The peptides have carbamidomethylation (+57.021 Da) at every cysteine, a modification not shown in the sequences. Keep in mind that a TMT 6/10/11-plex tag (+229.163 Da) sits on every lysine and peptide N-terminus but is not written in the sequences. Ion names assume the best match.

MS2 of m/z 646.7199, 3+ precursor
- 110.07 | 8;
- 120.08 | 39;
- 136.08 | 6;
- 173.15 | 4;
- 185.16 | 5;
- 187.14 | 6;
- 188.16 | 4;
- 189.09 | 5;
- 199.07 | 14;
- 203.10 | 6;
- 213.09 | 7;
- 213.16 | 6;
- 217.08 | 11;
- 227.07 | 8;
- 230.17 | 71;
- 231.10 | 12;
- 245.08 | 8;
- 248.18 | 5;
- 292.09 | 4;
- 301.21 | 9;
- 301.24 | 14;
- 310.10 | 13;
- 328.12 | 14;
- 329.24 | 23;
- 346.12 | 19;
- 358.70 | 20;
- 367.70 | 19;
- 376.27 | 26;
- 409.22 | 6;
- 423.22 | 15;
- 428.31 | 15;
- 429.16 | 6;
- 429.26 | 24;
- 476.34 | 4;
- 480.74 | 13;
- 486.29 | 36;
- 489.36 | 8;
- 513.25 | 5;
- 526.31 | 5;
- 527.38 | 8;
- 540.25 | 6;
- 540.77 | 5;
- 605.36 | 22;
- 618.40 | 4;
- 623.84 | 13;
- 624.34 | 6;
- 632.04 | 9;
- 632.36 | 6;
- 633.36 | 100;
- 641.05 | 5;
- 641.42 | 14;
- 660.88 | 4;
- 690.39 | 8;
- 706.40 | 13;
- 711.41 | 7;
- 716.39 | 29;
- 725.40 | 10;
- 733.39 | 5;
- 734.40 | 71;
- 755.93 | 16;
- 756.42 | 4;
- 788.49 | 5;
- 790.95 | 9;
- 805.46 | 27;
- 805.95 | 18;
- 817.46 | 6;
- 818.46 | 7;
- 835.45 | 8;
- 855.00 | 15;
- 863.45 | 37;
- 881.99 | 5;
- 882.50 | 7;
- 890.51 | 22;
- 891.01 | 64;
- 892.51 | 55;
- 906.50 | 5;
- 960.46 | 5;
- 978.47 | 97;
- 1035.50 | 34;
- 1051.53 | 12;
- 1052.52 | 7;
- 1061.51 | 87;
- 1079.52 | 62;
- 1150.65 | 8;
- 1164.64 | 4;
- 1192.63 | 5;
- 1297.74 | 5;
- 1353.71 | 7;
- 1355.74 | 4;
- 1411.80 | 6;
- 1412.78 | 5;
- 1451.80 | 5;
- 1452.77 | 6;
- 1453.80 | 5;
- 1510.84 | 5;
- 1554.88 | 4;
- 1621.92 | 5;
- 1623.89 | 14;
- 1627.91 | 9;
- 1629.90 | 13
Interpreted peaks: intact tag 230.17; imm. F 120.08; y12^2+ 805.46; y1 376.27; b1 329.24; y11^2+ 755.93; b2 428.31; b4 641.42; a1 301.24; y10^2+ 706.40; y2 489.36; b3 527.38; y8 1150.65; y10 1411.80; y9 1297.74; y11 1510.84; p-NH3^3+ 641.05; b5 788.49
Top hit: VVVNFAPTIQEIK plus a sodium ion in place of a proton (+21.982 Da), site not determined (outside chance)
Observed mass: 1937.138 Da

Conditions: The sample comes from Homo sapiens. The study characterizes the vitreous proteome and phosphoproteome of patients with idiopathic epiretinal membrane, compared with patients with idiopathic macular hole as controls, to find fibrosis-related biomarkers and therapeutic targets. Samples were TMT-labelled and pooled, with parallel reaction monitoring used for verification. Sample conditions: material: vitreous humor. Digestion protease: trypsin. Acquisition details: instrument Orbitrap Exploris 480, fragmentation HCD.